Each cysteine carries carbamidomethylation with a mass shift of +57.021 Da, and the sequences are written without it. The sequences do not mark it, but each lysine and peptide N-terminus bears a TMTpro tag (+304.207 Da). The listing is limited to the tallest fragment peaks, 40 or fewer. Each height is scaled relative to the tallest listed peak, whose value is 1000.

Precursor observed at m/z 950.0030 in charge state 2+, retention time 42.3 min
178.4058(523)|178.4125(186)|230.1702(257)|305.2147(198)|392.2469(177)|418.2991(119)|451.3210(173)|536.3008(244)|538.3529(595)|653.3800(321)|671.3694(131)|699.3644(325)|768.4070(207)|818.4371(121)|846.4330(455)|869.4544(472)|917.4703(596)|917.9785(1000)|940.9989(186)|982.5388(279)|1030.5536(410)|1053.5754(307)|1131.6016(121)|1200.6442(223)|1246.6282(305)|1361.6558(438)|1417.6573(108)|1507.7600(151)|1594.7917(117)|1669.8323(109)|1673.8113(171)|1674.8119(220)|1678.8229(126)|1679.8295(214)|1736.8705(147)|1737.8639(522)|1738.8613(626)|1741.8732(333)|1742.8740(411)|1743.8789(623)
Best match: SGSYFALTDDSK
ID confidence: 0.99
Molecular formula: C72[13C]14H133N15[15N]4O28
Precursor error: -0.2 ppm
Matched intensity: 53%
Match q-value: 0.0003
Protein: tRNA (guanine-N(7)-)-methyltransferase non-catalytic subunit WDR4 (WDR4, P57081)
Position in protein: 72-83
Order not shown by the fragments: G2-S3
Interpreted peaks:
* 305.2147 = cleaved tag
* 392.2469 = b1
* 451.3210 = y1
* 536.3008 = b3
* 538.3529 = y2
* 653.3800 = y3
* 671.3694 = a4
* 699.3644 = b4
* 768.4070 = y4
* 818.4371 = a5
* 846.4330 = b5
* 869.4544 = y5
* 917.4703 = b6
* 940.9989 = prec-H2O^2
* 982.5388 = y6
* 1030.5536 = b7
* 1053.5754 = y7
* 1131.6016 = b8
* 1200.6442 = y8
* 1246.6282 = b9
* 1361.6558 = b10
* 1507.7600 = y11

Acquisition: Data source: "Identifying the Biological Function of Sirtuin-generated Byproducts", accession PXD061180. The sample material stems from Homo sapiens. The sample: strain: HCT116; material: cell lysate; extract: soluble fraction after 48-58 °C heat gradient; multiplexed treatments: water control, O-acetyl-ADP-ribose, ADP-ribose, nicotinamide, NAD, AMP (1 mM each). Proteolysis: trypsin. Data were collected with HCD fragmentation on Orbitrap Fusion Lumos.